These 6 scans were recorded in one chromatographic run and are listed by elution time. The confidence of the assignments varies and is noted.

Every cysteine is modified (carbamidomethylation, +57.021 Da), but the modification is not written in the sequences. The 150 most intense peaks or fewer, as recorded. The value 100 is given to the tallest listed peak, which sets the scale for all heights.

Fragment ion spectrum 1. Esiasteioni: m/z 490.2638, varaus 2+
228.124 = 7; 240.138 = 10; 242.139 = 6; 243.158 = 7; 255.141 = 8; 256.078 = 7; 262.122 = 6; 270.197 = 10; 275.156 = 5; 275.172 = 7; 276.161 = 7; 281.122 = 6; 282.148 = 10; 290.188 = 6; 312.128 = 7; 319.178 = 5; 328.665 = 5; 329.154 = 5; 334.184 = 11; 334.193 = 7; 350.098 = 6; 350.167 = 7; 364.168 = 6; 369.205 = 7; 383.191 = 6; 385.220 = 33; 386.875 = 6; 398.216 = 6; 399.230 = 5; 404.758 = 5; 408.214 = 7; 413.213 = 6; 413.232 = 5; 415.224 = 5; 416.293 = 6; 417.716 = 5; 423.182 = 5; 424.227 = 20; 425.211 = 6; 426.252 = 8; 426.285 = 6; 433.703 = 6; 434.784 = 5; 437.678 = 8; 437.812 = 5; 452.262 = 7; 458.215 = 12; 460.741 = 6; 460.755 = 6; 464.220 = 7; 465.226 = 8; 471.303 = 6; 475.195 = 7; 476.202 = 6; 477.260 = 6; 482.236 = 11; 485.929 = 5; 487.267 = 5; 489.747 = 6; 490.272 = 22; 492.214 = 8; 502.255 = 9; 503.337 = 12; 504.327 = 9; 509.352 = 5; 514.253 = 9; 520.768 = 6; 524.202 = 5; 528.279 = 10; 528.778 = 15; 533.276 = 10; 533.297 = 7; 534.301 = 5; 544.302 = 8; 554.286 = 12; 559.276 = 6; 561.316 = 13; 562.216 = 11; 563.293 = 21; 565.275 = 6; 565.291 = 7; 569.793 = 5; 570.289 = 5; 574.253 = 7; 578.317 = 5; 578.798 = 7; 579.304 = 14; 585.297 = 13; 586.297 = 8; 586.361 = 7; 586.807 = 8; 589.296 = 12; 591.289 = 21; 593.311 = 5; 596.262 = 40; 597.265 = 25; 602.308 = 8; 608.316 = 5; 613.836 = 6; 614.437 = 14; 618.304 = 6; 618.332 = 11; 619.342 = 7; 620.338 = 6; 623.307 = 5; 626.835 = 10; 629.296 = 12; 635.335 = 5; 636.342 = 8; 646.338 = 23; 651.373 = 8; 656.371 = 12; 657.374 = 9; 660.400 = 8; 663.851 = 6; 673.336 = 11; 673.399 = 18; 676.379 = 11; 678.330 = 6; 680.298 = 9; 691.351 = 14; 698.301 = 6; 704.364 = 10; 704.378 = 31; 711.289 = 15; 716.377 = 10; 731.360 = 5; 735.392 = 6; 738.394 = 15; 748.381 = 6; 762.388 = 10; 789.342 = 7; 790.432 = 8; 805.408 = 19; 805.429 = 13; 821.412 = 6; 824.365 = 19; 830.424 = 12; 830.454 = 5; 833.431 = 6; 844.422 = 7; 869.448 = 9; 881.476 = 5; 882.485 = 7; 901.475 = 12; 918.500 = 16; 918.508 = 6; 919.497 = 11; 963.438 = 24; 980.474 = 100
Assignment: GDRYVLEK
Estimated confidence: 45%
Close rivals: anything else - 55%
Precursor neutral mass: 978.513 Da
Labelled peaks:
| m/z | ion |
|---|---|
| 276.161 | y2 |
| 312.128 | b3-NH3 |
| 329.154 | b3 |
| 408.214 | b7-H2O++ |
| 475.195 | b4-NH3 |
| 492.214 | b4 |
| 563.293 | a5 |
| 574.253 | b5-NH3 |
| 591.289 | b5 |
| 651.373 | y5 |
| 676.379 | a6 |
| 704.378 | b6 |
| 790.432 | y6-NH3 |
| 833.431 | b7 |

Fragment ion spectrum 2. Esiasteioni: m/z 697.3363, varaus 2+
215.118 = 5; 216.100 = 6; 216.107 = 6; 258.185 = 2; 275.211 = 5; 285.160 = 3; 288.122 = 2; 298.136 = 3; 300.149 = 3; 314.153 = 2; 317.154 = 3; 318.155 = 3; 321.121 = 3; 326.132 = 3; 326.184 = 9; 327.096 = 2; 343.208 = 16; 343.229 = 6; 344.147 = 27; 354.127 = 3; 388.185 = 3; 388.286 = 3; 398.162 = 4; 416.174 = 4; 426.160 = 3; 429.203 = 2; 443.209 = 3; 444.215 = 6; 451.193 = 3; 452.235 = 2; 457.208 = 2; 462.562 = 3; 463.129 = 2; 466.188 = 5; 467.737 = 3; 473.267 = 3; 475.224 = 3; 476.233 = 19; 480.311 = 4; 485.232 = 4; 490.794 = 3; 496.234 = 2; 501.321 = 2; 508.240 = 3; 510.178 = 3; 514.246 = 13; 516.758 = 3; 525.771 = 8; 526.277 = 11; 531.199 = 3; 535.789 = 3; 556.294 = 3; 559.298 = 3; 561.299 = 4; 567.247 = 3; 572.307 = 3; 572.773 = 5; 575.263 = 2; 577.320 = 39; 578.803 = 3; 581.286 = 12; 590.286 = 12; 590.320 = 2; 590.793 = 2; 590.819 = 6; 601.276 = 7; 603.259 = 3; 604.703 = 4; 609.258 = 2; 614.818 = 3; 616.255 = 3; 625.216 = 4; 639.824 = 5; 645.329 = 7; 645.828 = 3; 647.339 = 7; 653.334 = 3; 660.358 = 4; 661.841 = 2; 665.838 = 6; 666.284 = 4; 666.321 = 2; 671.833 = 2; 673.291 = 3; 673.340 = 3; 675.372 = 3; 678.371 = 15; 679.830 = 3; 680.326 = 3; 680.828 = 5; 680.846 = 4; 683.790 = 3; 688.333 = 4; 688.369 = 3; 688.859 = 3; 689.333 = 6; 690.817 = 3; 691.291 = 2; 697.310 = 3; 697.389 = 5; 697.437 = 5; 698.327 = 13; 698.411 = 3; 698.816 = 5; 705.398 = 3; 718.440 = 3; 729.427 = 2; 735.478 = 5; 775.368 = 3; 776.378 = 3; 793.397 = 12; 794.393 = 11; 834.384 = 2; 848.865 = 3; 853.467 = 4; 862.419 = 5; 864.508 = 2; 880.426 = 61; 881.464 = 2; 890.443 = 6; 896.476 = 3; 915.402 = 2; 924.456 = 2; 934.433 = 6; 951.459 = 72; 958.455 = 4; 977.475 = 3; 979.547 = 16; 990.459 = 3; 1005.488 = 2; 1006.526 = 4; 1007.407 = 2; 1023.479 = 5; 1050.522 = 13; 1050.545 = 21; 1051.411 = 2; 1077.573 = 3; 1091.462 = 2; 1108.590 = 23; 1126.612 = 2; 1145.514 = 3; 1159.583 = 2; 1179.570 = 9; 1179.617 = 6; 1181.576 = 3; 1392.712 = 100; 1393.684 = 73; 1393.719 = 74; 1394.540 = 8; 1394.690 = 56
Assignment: DVEVASDTPHPAR
Estimated confidence: 99%
Chemical formula: C58H92N18O22 | Monoisotopic mass: 1392.6634 Da | Error: -3.8 ppm | Share of listed intensity explained: 33% | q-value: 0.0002 | Protein: Beta-galactosidase (lacZ, Q8X685) | Species: Escherichia coli | Precursor neutral mass: 1392.658 Da
Labelled peaks:
| m/z | ion |
|---|---|
| 326.132 | b3-H2O |
| 326.184 | y3-NH3 |
| 343.208 | y3 |
| 344.147 | b3 |
| 443.209 | b4 |
| 451.193 | int DTPH |
| 476.233 | y9++ |
| 496.234 | b5-H2O |
| 514.246 | b5 |
| 516.758 | y10-H2O++ |
| 525.771 | y10++ |
| 577.320 | y5 |
| 581.286 | y11-H2O++ |
| 590.286 | y11++ |
| 590.793 | y11++ 13C |
| 601.276 | b6 |
| 639.824 | y12++ |
| 660.358 | y6-H2O |
| 678.371 | y6 |
| 688.333 | parent-H2O++ |
| 775.368 | y7-H2O |
| 776.378 | y7-NH3 |
| 793.397 | y7 |
| 862.419 | y8-H2O |
| 880.426 | y8 |
| 934.433 | y9-NH3 |
| 951.459 | y9 |
| 1050.522 | y10 |
| 1179.570 | y11 |

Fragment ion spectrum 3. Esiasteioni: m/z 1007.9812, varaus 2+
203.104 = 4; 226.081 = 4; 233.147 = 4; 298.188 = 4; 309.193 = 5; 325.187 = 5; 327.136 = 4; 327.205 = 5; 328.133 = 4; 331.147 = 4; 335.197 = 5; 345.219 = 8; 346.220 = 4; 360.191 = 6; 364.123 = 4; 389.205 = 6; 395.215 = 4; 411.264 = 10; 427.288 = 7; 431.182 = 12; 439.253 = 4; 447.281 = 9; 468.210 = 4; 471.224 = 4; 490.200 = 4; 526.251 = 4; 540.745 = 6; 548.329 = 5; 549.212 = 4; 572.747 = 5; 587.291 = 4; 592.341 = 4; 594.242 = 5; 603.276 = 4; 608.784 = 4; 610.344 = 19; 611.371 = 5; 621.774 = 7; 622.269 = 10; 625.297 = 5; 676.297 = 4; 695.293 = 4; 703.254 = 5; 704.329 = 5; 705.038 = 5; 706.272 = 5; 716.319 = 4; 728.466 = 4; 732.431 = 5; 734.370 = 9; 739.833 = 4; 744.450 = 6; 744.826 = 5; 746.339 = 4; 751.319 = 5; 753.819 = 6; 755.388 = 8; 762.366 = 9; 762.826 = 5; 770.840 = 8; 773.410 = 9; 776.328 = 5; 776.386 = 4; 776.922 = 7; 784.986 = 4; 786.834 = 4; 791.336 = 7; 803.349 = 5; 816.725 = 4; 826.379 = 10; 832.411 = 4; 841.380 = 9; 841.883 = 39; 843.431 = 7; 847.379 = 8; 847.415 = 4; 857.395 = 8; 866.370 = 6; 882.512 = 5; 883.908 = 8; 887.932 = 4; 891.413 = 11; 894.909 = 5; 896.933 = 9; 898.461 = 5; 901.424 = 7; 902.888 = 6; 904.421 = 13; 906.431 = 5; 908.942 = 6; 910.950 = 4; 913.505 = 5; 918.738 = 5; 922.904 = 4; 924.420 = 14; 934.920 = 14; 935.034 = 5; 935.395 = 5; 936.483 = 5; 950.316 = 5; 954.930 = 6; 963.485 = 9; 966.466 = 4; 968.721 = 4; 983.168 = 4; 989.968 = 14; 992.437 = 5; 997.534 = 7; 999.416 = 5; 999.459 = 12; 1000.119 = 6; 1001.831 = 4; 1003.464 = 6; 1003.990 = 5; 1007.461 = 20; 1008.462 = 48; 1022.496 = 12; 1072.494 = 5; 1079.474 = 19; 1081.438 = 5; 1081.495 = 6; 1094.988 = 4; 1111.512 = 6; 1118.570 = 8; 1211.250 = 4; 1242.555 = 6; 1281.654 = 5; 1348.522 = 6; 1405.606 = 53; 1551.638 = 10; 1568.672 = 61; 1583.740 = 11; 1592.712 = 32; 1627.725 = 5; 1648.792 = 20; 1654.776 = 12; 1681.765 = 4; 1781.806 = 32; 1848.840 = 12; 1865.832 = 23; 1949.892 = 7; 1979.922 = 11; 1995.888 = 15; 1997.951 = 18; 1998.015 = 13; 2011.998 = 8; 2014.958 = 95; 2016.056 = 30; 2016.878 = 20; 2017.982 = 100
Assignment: MYGEKQENVYYYITTL
Estimated confidence: 75%
Close rivals: anything else - 25%
Precursor neutral mass: 2013.948 Da
Labelled peaks:
| m/z | ion |
|---|---|
| 233.147 | y2 |
| 447.281 | y4 |
| 490.200 | int YYY |
| 610.344 | y5 |
| 621.774 | b10++ |
| 773.410 | y6 |
| 776.328 | b12-NH3++ |
| 832.411 | y13++ |
| 841.380 | b13++ |
| 866.370 | b7 |
| 999.459 | parent-NH3++ |
| 1079.474 | b9 |
| 1242.555 | b10 |
| 1405.606 | b11 |
| 1551.638 | b12-NH3 |
| 1568.672 | b12 |
| 1681.765 | b13 |
| 1865.832 | b15-H2O |

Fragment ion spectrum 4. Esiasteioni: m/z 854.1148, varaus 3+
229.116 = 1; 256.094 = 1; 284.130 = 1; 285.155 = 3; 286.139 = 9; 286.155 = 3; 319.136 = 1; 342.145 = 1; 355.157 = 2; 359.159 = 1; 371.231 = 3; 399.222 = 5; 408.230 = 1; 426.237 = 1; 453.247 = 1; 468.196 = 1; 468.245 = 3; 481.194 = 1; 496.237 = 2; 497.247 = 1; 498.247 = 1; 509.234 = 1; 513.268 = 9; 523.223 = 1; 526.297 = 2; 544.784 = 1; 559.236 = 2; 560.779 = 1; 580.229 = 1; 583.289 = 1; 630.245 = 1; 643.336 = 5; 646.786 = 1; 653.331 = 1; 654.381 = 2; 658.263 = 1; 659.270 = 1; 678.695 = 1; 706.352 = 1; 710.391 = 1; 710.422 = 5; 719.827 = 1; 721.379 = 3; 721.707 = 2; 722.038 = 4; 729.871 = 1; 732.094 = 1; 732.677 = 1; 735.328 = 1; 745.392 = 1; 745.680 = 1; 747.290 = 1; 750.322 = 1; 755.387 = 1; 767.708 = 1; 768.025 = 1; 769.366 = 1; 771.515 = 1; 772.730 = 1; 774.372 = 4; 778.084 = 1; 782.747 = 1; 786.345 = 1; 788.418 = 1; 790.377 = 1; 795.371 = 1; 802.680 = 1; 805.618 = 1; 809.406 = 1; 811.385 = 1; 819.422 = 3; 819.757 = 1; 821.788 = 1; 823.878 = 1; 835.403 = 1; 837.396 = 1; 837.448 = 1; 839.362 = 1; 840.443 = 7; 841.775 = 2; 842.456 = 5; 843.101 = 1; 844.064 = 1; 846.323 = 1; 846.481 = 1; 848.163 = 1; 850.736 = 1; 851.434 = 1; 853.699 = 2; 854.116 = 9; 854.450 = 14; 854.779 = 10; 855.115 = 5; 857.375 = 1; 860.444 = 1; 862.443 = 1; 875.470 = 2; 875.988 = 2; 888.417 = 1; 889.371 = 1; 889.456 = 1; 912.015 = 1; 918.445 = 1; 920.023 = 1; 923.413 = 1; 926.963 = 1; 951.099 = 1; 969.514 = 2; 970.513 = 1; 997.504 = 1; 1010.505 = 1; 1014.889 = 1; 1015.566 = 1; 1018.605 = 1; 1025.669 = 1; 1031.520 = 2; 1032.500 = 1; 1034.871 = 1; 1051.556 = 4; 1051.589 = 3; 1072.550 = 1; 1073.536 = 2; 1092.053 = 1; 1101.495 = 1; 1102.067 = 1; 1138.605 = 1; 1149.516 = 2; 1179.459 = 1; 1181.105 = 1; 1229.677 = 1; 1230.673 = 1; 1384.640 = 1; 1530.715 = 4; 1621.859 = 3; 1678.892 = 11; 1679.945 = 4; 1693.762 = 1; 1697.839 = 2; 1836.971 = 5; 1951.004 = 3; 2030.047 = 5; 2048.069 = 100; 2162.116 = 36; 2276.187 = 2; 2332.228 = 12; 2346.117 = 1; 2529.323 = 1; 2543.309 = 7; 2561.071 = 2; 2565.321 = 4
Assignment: DLGLNPNSAGSDIRVPLPPLTEER
Estimated confidence: 90%
Chemical formula: C110H182N32O38 | Monoisotopic mass: 2559.3293 Da | Error: -2.6 ppm | Share of listed intensity explained: 60% | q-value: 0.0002 | Protein: Ribosome-recycling factor (frr, P0A807) | Species: Escherichia coli | Precursor neutral mass: 2559.323 Da
Labelled peaks:
| m/z | ion |
|---|---|
| 229.116 | b2 |
| 285.155 | int GLN |
| 286.139 | b3 |
| 286.155 | y2-H2O |
| 371.231 | a4 |
| 399.222 | b4 |
| 496.237 | b5-NH3 |
| 513.268 | b5 |
| 526.297 | y9++ |
| 706.352 | b7-H2O |
| 710.422 | y12++ |
| 755.387 | b15++ |
| 811.385 | b8 |
| 851.434 | b17-H2O++ |
| 854.116 | parent+++ |
| 854.450 | parent+++ 13C |
| 854.779 | parent+++ 13C2 |
| 855.115 | parent+++ 13C3 |
| 860.444 | b17++ |
| 875.470 | y16++ |
| 1051.589 | y9 |
| 1072.550 | y20-H2O++ |
| 1621.859 | y14 |
| 1678.892 | y15 |
| 1836.971 | y17 |
| 1951.004 | y18 |
| 2030.047 | y19-H2O |
| 2048.069 | y19 |
| 2162.116 | y20 |
| 2332.228 | y22 |

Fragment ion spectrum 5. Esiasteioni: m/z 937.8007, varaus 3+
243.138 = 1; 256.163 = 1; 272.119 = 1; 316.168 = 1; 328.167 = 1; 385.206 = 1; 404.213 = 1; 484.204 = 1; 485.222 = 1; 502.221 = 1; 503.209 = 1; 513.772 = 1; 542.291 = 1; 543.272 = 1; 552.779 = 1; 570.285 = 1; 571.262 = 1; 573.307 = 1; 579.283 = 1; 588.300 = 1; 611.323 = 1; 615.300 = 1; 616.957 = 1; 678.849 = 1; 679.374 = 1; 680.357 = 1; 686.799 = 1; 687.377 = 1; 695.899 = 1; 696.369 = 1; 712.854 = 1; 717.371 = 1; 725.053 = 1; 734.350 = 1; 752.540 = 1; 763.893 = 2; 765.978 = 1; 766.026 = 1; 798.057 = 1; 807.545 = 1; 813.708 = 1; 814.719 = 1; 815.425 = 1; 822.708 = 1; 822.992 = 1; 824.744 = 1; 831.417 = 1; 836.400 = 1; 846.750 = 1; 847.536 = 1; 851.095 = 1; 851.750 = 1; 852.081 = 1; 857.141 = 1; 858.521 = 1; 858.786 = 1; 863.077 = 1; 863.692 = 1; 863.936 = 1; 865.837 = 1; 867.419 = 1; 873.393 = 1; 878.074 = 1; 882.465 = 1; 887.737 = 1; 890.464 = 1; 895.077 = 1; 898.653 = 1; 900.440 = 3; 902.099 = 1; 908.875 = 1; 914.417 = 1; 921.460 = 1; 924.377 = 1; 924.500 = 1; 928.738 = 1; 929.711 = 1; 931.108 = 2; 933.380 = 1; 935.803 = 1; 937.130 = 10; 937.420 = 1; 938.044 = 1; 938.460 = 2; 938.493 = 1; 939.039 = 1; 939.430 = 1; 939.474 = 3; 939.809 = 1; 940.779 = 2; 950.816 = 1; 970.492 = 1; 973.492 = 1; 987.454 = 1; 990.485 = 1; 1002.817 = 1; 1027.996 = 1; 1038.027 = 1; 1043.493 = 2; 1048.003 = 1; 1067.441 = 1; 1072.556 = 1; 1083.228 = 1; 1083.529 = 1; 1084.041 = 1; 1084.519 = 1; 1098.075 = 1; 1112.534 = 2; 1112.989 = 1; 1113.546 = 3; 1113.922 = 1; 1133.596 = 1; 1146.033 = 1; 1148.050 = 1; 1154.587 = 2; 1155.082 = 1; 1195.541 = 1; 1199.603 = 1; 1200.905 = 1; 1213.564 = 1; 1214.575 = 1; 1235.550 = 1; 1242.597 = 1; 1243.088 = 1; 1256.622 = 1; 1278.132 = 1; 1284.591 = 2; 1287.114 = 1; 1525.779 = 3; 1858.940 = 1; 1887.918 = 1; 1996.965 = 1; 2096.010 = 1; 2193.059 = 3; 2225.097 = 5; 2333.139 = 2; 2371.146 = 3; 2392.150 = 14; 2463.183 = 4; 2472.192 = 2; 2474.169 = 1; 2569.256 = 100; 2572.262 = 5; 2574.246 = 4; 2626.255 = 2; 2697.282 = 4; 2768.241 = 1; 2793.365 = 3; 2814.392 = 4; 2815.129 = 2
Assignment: LEPTFGGINLEDIKAPECFYIEQK
Estimated confidence: 90%
Chemical formula: C128H195N29O40S | Monoisotopic mass: 2810.3837 Da | Error: -1.2 ppm | Share of listed intensity explained: 46% | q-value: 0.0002 | Protein: NADP-dependent malic enzyme (maeB, P76558) | Species: Escherichia coli | Precursor neutral mass: 2810.380 Da
Labelled peaks:
| m/z | ion |
|---|---|
| 243.138 | b2 |
| 404.213 | y3 |
| 485.222 | y7-H2O++ |
| 570.285 | b5-H2O |
| 588.300 | b5 |
| 680.357 | y5 |
| 815.425 | b8 |
| 824.744 | y21+++ |
| 987.454 | y7 |
| 990.485 | y16-NH3++ |
| 1084.041 | y18++ |
| 1112.534 | y19++ |
| 1148.050 | b20++ |
| 1154.587 | b11-NH3 |
| 1195.541 | y9-H2O |
| 1213.564 | y9 |
| 1214.575 | y9 13C |
| 1284.591 | y10 |
| 1525.779 | y12 |
| 1996.965 | y16 |
| 2371.146 | y20 |
| 2472.192 | y21 |
| 2569.256 | y22 |

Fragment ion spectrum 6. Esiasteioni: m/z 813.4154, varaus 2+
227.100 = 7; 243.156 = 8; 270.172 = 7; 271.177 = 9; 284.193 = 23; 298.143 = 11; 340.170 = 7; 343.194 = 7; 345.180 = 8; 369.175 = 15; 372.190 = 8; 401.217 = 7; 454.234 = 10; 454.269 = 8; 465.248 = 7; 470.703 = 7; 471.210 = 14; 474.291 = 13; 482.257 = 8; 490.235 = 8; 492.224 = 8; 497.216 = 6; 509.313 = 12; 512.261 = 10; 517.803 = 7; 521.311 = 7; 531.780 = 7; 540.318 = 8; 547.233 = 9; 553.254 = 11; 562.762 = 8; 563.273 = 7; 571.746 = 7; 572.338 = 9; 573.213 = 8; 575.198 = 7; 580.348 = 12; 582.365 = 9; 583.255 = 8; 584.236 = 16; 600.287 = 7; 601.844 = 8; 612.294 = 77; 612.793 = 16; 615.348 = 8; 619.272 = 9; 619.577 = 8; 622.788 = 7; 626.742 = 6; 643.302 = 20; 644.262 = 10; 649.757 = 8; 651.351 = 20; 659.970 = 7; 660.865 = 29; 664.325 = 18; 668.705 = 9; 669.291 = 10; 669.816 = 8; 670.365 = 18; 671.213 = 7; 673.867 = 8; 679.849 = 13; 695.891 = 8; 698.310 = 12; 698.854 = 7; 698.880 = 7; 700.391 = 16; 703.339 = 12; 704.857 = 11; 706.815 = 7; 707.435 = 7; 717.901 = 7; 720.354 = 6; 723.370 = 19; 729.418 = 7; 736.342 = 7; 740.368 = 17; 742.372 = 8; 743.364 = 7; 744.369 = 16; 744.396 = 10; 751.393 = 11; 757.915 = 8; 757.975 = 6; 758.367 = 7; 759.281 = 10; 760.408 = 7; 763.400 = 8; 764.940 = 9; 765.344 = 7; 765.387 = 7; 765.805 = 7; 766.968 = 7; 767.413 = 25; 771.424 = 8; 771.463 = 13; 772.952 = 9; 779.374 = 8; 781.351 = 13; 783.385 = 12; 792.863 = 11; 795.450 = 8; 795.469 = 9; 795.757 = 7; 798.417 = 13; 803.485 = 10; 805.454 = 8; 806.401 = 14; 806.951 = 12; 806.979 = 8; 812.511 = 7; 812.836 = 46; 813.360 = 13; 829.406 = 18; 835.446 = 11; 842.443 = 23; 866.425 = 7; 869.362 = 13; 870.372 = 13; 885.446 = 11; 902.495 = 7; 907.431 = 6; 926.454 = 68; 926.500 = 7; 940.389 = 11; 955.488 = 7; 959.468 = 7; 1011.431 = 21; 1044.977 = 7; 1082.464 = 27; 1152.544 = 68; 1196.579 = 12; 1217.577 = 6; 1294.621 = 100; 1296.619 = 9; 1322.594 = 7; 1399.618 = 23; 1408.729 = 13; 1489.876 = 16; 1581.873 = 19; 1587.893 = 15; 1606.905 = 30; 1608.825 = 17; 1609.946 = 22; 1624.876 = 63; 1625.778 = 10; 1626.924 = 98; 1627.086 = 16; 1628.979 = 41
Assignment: LVAPQACWPEAALVT
Estimated confidence: 99%
Chemical formula: C74H116N18O21S | Monoisotopic mass: 1624.8283 Da | Error: -7.4 ppm | Share of listed intensity explained: 16% | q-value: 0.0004 | Protein: Ornithine carbamoyltransferase (argI, Q8XCB8) | Species: Escherichia coli | Precursor neutral mass: 1624.816 Da
Labelled peaks:
| m/z | ion |
|---|---|
| 284.193 | b3 |
| 474.291 | y5 |
| 509.313 | b5 |
| 580.348 | b6 |
| 700.391 | y7 |
| 740.368 | b7 |
| 926.454 | b8 |
| 1152.544 | b10 |
| 1294.621 | b12 |

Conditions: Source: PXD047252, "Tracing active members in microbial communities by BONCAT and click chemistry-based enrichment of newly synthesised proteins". Organisms in this study: Saccharomyces cerevisiae and Escherichia coli str. K-12 substr. W3110. Ball-mill lysis, acetone or methanol/chloroform protein extraction, click-chemistry biotin tagging, enrichment on amino acid-blocked streptavidin beads with DTT elution, FASP tryptic digestion; nanoLC timsTOF Pro in PASEF mode. Recorded for this sample: extract: newly synthesised protein eluate (amino acid-blocked streptavidin beads). The enzyme used for digestion was trypsin. Instrument | Bruker Daltonics timsTOF series.